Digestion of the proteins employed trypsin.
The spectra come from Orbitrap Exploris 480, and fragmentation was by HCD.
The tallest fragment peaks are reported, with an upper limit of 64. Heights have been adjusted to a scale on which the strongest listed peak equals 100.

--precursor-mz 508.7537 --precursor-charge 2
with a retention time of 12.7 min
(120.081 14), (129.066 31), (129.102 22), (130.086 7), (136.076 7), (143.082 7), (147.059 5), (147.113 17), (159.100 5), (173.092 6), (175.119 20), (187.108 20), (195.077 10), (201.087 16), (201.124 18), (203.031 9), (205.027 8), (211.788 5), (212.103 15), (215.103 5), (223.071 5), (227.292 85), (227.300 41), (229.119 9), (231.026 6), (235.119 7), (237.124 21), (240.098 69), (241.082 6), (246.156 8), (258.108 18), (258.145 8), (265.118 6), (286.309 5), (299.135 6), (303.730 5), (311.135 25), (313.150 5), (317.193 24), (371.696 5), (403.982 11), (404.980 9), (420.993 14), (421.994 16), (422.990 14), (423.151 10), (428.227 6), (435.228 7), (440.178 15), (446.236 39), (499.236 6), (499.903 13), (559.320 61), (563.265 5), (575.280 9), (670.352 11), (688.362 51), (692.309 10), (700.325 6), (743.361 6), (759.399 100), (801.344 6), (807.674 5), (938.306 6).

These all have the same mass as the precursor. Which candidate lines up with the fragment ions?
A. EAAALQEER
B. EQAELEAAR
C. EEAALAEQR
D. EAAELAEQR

B; EQAELEAAR. Series b and y, matched ions: 2 for A, 8 for B, 1 for C and 2 for D.

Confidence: 0.99
Assignments: 175.119 [y1], 246.156 [y2], 317.193 [y3], 446.236 [y4], 559.320 [y5], 688.362 [y6], 759.399 [y7], 258.108 [b2], 428.227 [y4-H2O], 670.352 [y6-H2O], 435.228 [y8-H2O^2], 240.098 [b2-H2O], 241.082 [b2-NH3], 311.135 [b3-H2O], 440.178 [b4-H2O], 143.082 [int AA], 173.092 [int AE-CO], 201.087 [int AE]